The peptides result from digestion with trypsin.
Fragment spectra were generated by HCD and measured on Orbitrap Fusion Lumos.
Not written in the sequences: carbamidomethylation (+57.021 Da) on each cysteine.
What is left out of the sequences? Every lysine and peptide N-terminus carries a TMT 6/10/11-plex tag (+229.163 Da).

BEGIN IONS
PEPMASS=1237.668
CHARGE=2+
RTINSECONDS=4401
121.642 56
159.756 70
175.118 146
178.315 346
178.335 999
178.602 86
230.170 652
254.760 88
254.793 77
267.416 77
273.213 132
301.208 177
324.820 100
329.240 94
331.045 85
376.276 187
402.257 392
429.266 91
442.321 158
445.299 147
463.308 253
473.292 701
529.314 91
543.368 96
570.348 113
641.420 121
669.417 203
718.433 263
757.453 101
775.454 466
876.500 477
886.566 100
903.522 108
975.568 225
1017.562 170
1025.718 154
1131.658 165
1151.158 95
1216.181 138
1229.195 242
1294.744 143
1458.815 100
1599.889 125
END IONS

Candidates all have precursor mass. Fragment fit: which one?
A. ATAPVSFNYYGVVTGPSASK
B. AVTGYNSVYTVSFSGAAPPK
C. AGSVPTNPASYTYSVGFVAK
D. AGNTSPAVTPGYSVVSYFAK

A (ATAPVSFNYYGVVTGPSASK). b and y ions that find a matching peak: 14 for A, 3 for B, 2 for C and 3 for D.

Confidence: 0.99
Peak labels:
473.29: b3
230.17: cleaved tag
876.50: y7
775.45: y6
402.26: b2
718.43: y5
463.31: y2
975.57: y8
669.42: b5
376.28: y1
301.21: b1
1017.56: b8
1131.66: y10
445.30: a3
273.21: a1
641.42: a5
570.35: b4
903.52: b7
757.45: y6-H2O